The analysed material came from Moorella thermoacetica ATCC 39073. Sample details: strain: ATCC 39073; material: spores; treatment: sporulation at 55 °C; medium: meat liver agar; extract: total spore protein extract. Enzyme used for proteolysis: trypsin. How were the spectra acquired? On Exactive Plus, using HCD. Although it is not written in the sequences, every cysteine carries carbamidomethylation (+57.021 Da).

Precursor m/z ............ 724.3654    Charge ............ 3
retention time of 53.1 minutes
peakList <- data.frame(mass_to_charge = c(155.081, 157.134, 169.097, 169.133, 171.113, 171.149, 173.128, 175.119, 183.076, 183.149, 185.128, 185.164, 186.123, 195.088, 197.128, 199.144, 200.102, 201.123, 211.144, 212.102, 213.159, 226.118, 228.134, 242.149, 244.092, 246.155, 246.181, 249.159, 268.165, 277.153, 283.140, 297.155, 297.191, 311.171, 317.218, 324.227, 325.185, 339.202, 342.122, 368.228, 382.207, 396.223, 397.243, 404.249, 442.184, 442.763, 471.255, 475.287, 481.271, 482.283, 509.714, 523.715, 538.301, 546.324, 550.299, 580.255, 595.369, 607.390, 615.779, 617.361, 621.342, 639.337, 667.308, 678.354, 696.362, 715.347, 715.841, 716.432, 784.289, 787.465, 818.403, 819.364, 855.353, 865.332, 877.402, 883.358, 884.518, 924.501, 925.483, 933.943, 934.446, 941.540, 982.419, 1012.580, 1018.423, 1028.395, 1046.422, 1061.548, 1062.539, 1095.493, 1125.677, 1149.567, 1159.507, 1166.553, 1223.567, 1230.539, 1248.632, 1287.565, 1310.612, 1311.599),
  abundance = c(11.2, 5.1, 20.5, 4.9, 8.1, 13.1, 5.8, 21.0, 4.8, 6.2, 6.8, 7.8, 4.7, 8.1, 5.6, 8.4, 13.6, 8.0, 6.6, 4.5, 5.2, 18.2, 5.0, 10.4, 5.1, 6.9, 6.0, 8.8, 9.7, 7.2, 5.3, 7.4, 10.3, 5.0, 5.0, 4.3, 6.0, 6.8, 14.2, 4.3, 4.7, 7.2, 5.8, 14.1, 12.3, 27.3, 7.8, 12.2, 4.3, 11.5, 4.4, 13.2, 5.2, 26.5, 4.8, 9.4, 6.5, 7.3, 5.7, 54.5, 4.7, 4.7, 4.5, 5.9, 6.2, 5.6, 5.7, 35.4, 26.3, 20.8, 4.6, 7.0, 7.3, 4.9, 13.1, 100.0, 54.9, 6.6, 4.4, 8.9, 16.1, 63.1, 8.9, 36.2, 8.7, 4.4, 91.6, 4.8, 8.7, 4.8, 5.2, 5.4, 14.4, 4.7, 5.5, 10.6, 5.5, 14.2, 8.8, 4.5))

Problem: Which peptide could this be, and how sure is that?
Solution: M[Oxidation]GHPESEVYLAGPAVAAASAVK (99%)

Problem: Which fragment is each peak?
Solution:
y2 246.181
y3 317.218
y4 404.249
y5 475.287
y6 546.324
y7 617.361
y8 716.432
y9 787.465
y10 884.518
y10(2+) 442.763
y11 941.540
y12 1012.580
b3 342.122
b7 784.289
b8 883.358
b8(2+) 442.184
b9 1046.422
b9(2+) 523.715
b10 1159.507
b10(2+) 580.255
b11 1230.539
b11(2+) 615.779
b12 1287.565
b8-64 819.364
b9-64 982.419
b11-64 1166.553
b12-64 1223.567
a9 1018.423
int. GP 155.081
int. LA-28 157.134
int. PA 169.097
int. AV 171.113
int. LA 185.128
int. GH 195.088
int. AGP 226.118
int. LAG 242.149
int. YL-28 249.159
int. PAV 268.165
int. YL 277.153
int. AGPA 297.155
int. GPAV 325.185
int. LAGP 339.202

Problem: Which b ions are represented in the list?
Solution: b3, b7, b8, b9, b10, b11 and b12.